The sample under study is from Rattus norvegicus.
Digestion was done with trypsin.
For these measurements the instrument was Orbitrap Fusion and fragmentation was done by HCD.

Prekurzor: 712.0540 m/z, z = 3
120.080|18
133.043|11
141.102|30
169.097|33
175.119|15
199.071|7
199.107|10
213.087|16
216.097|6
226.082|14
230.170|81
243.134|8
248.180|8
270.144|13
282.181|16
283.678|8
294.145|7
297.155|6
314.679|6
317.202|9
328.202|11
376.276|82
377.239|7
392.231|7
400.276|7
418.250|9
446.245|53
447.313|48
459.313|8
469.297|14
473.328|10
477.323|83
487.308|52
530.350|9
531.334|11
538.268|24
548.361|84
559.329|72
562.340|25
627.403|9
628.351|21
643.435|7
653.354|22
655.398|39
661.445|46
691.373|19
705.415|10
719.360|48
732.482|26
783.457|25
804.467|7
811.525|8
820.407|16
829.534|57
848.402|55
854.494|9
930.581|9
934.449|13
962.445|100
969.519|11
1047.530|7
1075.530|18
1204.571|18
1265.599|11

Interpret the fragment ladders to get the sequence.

Neutral precursor mass: 2133.140 Da, from m/z 712.0540 at charge 3+.

Starting from water plus a proton (19.018), the y series reads from the C-terminus:
y1 376.276: +357.258 = K(+229.16)
y2 477.323: +101.047 = T
y3 548.361: +71.038 = A
y4 661.445: +113.084 = L/I
y5 732.482: +71.037 = A
y6 829.534: +97.052 = P
y7 930.581: +101.047 = T
Whole peptide (MH+) minus the last y ion: 1203.57 = a gap, left open

The b series goes from the N-terminus, and its starting value is a proton (1.007):
b1 317.202: +316.195 = S with the terminal +229.16
b2 446.245: +129.043 = E
b3 559.329: +113.084 = L/I
b4 719.360: +160.031 = C(+57.02)
b5 848.402: +129.042 = E
b6 962.445: +114.043 = N
b7 1075.530: +113.085 = L/I
b8 1204.571: +129.041 = E

The match is the peptide (tmt)-SELC(cam)ENLETPALATK(tmt). Its calculated mass is 2133.139 Da. Caveat: nothing in these steps tells L from I.

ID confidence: 99%
Fragment ions: 133.043 [immonium C(cam)]; 141.102 [internal PA-CO]; 169.097 [internal PA]; 199.107 [internal TP]; 230.170 [whole tag]; 243.134 [internal EL]; 270.144 [internal TPA]; 282.181 [internal PAL]; 317.202 [b1]; 376.276 [y1]; 418.250 [a2]; 446.245 [b2]; 459.313 [y2-H2O]; 477.323 [y2]; 530.350 [y3-H2O]; 531.334 [a3]; 548.361 [y3]; 559.329 [b3]; 643.435 [y4-H2O]; 661.445 [y4]; 719.360 [b4]; 732.482 [y5]; 811.525 [y6-H2O]; 820.407 [a5]; 829.534 [y6]; 848.402 [b5]; 930.581 [y7]; 934.449 [a6]; 962.445 [b6]; 1047.530 [a7]; 1075.530 [b7]; 1204.571 [b8]